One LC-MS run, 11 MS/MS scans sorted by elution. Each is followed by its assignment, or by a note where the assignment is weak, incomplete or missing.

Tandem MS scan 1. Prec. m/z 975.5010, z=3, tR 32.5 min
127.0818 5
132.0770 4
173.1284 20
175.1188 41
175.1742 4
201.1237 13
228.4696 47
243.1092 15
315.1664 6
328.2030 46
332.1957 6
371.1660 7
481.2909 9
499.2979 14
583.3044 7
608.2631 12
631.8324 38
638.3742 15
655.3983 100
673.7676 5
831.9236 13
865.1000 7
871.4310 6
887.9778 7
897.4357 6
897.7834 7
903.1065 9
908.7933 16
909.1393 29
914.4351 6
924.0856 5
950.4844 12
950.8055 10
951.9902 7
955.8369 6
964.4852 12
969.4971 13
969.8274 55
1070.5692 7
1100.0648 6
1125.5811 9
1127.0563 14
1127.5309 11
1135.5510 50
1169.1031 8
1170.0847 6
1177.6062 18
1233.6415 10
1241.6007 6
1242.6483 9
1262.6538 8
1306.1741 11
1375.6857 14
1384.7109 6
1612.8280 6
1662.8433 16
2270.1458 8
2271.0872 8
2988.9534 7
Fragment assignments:
175.1188  y1
655.3983  y5
328.2030  y5++
583.3044  y10++
1262.6538  y11
631.8324  y11++
951.9902  y16++
1177.6062  y21++
908.7933  y24+++
201.1237  b2
315.1664  b3
1662.8433  b15
831.9236  b15++
1135.5510  b21++
1375.6857  b25++
638.3742  y5-NH3
1125.5811  y20-NH3++
1169.1031  y21-NH3++
871.4310  b16-H2O++
173.1284  a2
969.4971  prec-H2O+++
969.8274  prec-NH3+++
243.1092  internal NQ
371.1660  internal NQQ
481.2909  internal PNLR
608.2631  internal PPPNSD
Candidates:
* SINQQSGAHVELQRNPPPNSDPNLRR	90%
Modifications: none; Molecular formula: C121H198N44O41; Share of listed intensity explained: 64%; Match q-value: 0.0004

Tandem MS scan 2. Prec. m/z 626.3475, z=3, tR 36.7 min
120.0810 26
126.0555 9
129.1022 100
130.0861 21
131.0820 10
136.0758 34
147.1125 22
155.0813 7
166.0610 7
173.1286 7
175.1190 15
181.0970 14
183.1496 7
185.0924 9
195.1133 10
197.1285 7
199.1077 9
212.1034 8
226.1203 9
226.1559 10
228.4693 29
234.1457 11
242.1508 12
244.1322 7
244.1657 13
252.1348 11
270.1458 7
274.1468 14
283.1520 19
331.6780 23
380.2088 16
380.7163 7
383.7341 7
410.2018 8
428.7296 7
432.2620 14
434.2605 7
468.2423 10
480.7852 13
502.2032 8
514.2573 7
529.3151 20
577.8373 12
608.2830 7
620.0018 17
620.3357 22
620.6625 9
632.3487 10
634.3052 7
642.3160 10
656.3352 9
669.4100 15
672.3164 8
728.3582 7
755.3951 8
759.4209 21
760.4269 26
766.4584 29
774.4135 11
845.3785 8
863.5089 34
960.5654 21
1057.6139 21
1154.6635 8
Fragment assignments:
147.1125  y1
669.4100  y6
766.4584  y7
383.7341  y7++
863.5089  y8
432.2620  y8++
960.5654  y9
480.7852  y9++
1057.6139  y10
529.3151  y10++
1154.6635  y11
577.8373  y11++
129.1022  y1-H2O
130.0861  y1-NH3
242.1508  y4-H2O++
410.2018  b5-H2O
131.0820  a2
620.3357  prec-H2O+++
620.6625  prec-NH3+++
252.1348  internal APT-H2O
270.1458  internal APT
468.2423  internal PTAPT
Candidates:
* SAPTAPTPPPPPPPATPRK	85%
Modifications: none; Molecular formula: C86H137N23O24; Share of listed intensity explained: 46%; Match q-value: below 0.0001

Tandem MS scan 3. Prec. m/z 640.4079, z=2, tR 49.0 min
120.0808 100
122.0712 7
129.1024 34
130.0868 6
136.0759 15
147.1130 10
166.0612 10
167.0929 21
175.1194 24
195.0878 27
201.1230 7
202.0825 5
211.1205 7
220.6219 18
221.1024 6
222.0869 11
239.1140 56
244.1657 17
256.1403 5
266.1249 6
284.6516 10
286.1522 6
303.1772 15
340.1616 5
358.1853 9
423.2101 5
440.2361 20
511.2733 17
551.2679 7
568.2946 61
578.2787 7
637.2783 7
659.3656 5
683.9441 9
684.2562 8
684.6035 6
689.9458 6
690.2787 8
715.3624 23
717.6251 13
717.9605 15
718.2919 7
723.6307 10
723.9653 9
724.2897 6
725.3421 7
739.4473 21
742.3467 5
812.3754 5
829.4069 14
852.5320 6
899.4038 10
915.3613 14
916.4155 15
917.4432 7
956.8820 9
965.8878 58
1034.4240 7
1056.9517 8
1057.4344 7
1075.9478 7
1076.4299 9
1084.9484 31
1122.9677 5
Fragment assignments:
175.1194  y1
739.4473  y7
852.5320  y8
Candidates:
* KTVVLPPIVASR	90%
Modifications: none; Molecular formula: C59H106N16O15; Share of listed intensity explained: 5%; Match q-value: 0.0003

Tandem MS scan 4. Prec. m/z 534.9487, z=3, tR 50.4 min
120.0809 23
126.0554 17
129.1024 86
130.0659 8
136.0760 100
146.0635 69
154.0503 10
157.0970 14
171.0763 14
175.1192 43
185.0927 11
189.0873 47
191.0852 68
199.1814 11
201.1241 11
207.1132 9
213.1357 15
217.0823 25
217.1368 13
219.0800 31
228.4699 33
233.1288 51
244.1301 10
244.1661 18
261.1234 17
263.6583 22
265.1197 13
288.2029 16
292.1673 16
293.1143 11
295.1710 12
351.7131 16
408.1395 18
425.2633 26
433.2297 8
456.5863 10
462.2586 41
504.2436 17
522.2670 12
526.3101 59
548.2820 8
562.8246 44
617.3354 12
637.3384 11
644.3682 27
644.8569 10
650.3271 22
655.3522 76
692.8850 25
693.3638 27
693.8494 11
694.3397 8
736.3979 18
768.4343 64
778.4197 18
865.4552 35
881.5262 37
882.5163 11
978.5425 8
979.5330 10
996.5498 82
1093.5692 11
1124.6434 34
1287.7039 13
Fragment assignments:
175.1192  y1
288.2029  y2
425.2633  y3
213.1357  y3++
526.3101  y4
263.6583  y4++
655.3522  y5
768.4343  y6
881.5262  y7
996.5498  y8
1124.6434  y9
562.8246  y9++
1287.7039  y10
692.8850  y11++
462.2586  y11+++
736.3979  y12++
219.0800  b2
637.3384  y5-H2O
978.5425  y8-H2O
191.0852  a2
157.0970  internal SP-CO
185.0927  internal SP
233.1288  internal PY-CO
244.1301  internal KD
261.1234  internal PY
292.1673  internal YK
504.2436  internal PYKD
136.0760  imm Y
Candidates:
* MSPYKDILETHLR	99%
Modifications: none; Molecular formula: C71H115N19O21S; Share of listed intensity explained: 58%; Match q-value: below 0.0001

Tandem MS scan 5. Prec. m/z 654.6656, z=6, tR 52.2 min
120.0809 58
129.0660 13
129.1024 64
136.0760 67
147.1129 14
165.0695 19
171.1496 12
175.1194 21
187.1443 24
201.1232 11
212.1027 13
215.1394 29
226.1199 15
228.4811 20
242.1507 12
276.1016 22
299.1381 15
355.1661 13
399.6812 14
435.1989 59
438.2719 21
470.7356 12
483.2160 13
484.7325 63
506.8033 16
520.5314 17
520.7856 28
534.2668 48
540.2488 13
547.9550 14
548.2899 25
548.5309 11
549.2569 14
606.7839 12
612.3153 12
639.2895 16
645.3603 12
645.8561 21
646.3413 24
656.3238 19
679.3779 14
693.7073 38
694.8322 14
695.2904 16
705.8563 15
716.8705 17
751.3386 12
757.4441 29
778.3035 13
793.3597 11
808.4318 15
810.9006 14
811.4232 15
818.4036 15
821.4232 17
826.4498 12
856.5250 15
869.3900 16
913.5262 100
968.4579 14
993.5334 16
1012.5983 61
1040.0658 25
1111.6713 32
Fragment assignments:
147.1129  y1
438.2719  y4
757.4441  y6
913.5262  y8
1012.5983  y9
506.8033  y9++
1111.6713  y10
1040.0658  y18++
693.7073  y18+++
276.1016  b2
751.3386  b12++
129.1024  y1-H2O
212.1027  b2-CH4SO
793.3597  b13-NH3++
136.0760  imm Y
Candidates:
* M[+15.9949]QQENMKPQEQLTLEPYERDHAVVVGVYRPPPK	85%
Modifications: oxidation on M1; Molecular formula: C172H272N48O53S2; Share of listed intensity explained: 36%; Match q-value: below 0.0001

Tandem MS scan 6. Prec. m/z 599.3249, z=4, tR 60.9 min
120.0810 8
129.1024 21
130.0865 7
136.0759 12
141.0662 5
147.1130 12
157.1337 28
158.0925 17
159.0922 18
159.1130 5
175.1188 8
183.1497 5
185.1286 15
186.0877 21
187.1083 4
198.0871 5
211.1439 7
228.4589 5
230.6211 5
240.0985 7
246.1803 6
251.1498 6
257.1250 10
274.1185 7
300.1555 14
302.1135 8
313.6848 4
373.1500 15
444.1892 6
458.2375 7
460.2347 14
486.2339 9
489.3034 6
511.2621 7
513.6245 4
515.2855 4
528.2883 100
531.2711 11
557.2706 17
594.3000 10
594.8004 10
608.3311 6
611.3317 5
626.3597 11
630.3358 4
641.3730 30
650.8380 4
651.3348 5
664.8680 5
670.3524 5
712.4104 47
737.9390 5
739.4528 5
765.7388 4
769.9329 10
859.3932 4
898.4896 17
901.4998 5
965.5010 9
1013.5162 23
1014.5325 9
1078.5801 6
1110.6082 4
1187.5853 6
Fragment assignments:
147.1130  y1
489.3034  y4
626.3597  y5
313.6848  y5++
739.4528  y6
1110.6082  y9
765.7388  y19+++
187.1083  b2
458.2375  b8++
129.1024  y1-H2O
130.0865  y1-NH3
611.3317  y10-NH3++
670.3524  b6-NH3
159.1130  a2
Candidates:
* VSDKEKIDQLQEELLHTQLK	90%
Modifications: none; Molecular formula: C104H176N28O36; Share of listed intensity explained: 14%; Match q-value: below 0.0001

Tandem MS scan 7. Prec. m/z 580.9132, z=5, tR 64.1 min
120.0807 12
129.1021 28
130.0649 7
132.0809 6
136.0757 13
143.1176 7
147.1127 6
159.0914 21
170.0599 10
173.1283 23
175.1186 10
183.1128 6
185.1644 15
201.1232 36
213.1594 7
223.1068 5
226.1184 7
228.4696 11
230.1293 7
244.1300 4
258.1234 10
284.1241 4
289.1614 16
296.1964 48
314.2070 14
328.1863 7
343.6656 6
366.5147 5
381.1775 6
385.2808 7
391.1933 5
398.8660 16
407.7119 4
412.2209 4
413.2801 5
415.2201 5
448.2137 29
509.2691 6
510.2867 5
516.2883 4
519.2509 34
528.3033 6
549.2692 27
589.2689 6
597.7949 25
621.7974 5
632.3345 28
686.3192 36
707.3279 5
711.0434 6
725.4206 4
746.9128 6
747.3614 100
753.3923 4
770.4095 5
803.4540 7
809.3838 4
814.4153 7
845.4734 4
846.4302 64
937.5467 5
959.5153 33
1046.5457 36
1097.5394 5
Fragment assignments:
175.1186  y1
289.1614  y2
589.2689  y5
686.3192  y6
343.6656  y6++
814.4153  y7
407.7119  y7++
1097.5394  y10
549.2692  y10++
366.5147  y10+++
597.7949  y11++
398.8660  y11+++
711.0434  y19+++
258.1234  b2
746.9128  b13++
803.4540  b14++
753.3923  b7-NH3
845.4734  b15-NH3++
230.1293  a2
284.1241  internal PAD
381.1775  internal PPAD
412.2209  internal PADK
509.2691  internal PPADK
159.0914  imm W
Candidates:
* WAVGIKDPQIRDLLTPPADKPGQDNR	90%
Modifications: none; Molecular formula: C128H206N38O39; Share of listed intensity explained: 27%; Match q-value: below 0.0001

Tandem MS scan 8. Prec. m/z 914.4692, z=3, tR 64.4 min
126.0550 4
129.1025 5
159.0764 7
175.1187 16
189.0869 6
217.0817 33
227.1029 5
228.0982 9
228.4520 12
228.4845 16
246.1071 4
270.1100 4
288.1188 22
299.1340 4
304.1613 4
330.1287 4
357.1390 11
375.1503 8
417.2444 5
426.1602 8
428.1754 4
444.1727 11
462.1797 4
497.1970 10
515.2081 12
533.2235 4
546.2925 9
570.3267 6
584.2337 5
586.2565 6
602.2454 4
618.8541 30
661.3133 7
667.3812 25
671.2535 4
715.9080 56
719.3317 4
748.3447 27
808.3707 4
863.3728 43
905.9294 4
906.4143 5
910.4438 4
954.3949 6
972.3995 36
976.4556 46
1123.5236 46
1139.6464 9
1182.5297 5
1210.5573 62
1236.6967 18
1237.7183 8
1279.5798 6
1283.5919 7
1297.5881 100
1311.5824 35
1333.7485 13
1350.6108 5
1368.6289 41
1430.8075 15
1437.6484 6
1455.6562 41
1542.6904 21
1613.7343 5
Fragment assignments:
175.1187  y1
1139.6464  y10
570.3267  y10++
1236.6967  y11
618.8541  y11++
1333.7485  y12
667.3812  y12++
1430.8075  y13
715.9080  y13++
586.2565  b6
972.3995  b10
1182.5297  b12
1311.5824  b13
954.3949  b10-H2O
Candidates:
* REGAGDAEADPLEPPPPQQQLGLSLR	90%
Modifications: none; Molecular formula: C117H189N35O41; Share of listed intensity explained: 27%; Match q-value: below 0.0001
Likely co-fragmented peptide: TDASSASSFLDSDELER, charge 2, m/z 915.41; its peaks: b2 217.0817, b3 288.1188, y2 304.1613, b4 375.1503, y3 417.2444, b5 462.1797, y5 661.3133, y6 748.3447, y7 863.3728, y8 976.4556, y9 1123.5236, y10 1210.5573, y11 1297.5881, y12 1368.6289, y13 1455.6562, y14 1542.6904, y15 1613.7343

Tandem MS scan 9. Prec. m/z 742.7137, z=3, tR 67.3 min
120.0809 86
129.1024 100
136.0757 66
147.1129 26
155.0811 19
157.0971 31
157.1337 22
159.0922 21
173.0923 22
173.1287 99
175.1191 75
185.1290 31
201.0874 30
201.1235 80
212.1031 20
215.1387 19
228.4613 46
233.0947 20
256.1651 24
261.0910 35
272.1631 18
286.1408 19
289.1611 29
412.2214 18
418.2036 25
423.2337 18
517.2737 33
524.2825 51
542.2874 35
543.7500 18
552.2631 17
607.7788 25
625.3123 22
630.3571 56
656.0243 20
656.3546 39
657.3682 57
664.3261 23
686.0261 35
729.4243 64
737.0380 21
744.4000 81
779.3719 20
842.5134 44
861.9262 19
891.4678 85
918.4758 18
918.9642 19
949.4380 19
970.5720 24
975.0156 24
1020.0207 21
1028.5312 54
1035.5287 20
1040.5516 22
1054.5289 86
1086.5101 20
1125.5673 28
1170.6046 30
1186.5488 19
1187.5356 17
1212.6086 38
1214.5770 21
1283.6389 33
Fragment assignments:
175.1191  y1
656.0243  y16+++
261.0910  b2
861.9262  y14-NH3++
918.4758  y15-NH3++
975.0156  y16-NH3++
233.0947  a2
737.0380  prec-NH3+++
120.0809  imm F
656.3546  y16+++ isotope
Candidates:
* MELLDRQLMFSQFAQGRR	60%

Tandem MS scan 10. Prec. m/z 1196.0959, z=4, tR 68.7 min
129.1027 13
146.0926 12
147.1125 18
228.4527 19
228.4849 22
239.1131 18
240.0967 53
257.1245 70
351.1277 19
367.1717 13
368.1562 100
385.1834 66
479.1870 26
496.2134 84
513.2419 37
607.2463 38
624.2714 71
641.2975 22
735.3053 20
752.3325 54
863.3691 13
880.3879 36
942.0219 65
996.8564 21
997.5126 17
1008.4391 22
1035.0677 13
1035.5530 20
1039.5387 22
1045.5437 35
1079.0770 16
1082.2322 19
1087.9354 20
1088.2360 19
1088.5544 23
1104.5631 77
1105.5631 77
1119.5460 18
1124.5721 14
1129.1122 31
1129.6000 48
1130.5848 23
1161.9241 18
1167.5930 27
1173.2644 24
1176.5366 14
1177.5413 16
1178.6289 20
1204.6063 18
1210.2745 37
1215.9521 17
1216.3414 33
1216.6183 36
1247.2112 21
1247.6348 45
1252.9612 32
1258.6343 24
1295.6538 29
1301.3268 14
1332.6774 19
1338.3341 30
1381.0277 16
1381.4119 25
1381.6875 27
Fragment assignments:
147.1125  y1
942.0219  y16++
1035.0677  y17++
1129.1122  y19++
1178.6289  y20++
1130.5848  y28+++
1173.2644  y29+++
1215.9521  y30+++
1258.6343  y31+++
1301.3268  y32+++
240.0967  b2
368.1562  b3
496.2134  b4
624.2714  b5
752.3325  b6
880.3879  b7
1008.4391  b8
129.1027  y1-H2O
351.1277  b3-NH3
479.1870  b4-NH3
607.2463  b5-NH3
735.3053  b6-NH3
863.3691  b7-NH3
385.1834  internal QQQ
513.2419  internal QQQQ
Candidates:
* [-17.0265]-QQQQQQQQQQQQQQQQQQHVTSWPGKQVETLRLWEEAVK	90%
Modifications: cyclisation to pyroglutamate on the N-terminus; Molecular formula: C204H318N66O68; Share of listed intensity explained: 46%; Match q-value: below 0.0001

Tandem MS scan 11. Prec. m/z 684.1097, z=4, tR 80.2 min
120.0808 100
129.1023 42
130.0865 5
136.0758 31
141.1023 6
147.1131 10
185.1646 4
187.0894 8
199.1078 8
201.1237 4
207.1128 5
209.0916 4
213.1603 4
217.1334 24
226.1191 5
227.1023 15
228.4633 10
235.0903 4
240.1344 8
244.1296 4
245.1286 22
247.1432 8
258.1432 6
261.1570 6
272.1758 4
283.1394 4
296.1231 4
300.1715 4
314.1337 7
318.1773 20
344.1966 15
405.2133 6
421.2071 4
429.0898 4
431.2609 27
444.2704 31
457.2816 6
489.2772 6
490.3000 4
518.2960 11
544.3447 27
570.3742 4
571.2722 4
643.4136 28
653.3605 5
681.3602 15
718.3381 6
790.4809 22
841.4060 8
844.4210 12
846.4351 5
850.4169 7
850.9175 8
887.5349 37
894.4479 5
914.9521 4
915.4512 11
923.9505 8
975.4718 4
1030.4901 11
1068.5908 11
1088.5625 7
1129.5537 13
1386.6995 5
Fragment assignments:
147.1131  y1
261.1570  y2
318.1773  y3
431.2609  y4
544.3447  y5
643.4136  y6
790.4809  y7
887.5349  y8
444.2704  y8++
258.1432  b2
405.2133  b3
518.2960  b4
681.3602  b5
844.4210  b6
915.4512  b7
1030.4901  b8
1129.5537  b9
1386.6995  b11
850.4169  b14++
923.9505  b15++
129.1023  y1-H2O
130.0865  y1-NH3
244.1296  y2-NH3
240.1344  b2-H2O
841.4060  b14-H2O++
914.9521  b15-H2O++
490.3000  a4
185.1646  internal VI-CO
199.1078  internal EP-CO
209.0916  internal EP-H2O
213.1603  internal VI
217.1334  internal FP-CO
227.1023  internal EP
245.1286  internal FP
247.1432  internal FV
296.1231  internal PES-H2O
314.1337  internal PES
344.1966  internal PFV
457.2816  internal PFVI
120.0808  imm F
136.0758  imm Y
850.9175  b14++ isotope
Candidates:
* KEFIYYADVKEPESFPFVILGNK	99%
Modifications: none; Molecular formula: C132H193N27O36; Share of listed intensity explained: 84%; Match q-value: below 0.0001

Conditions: Taxonomy: Homo sapiens. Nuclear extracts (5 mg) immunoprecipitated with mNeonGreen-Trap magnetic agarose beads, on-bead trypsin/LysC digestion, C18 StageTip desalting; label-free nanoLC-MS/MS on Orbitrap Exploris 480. Sample details: strain: HEK-293T; material: nuclear extract; extract: mNeonGreen-Trap immunoprecipitation. The peptides result from digestion with trypsin. Setup: Orbitrap Exploris 480, HCD.